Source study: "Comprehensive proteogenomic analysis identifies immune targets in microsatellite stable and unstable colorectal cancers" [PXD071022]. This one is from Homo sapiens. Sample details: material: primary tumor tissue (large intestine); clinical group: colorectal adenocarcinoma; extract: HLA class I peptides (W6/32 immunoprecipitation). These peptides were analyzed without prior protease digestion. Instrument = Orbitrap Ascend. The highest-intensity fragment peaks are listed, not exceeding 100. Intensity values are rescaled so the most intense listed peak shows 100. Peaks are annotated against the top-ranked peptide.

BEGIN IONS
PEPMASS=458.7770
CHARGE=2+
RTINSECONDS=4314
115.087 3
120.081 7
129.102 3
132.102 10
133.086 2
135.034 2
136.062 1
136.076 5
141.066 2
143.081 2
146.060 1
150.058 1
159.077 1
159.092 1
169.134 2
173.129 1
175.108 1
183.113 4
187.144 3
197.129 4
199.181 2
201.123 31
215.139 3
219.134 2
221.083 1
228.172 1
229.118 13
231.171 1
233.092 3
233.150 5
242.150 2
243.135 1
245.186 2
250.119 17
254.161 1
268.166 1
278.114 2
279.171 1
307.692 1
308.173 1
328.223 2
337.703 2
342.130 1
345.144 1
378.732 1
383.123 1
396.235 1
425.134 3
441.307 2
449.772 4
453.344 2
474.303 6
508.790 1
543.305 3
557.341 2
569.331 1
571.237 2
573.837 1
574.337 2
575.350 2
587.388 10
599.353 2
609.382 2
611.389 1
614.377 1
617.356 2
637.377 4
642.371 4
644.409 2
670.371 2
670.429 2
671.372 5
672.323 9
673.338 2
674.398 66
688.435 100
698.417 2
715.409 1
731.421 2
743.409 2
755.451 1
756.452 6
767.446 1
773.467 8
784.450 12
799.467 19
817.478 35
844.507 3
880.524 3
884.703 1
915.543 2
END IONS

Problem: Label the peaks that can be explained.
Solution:
m/z 688.44: y6
m/z 817.48: y7
m/z 201.12: a2
m/z 799.47: y7-H2O
m/z 229.12: b2
m/z 132.10: y1
m/z 587.39: y5
m/z 474.30: y4
m/z 197.13: int(TI-H2O)
m/z 449.77: parent-H2O++
m/z 215.14: int(TI)
m/z 187.14: int(TI-CO)
m/z 670.43: y6-H2O
m/z 219.13: y2
m/z 599.35: b5
m/z 698.42: b6
m/z 767.45: b7-H2O

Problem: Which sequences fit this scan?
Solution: VETIRVSL, probability 0.99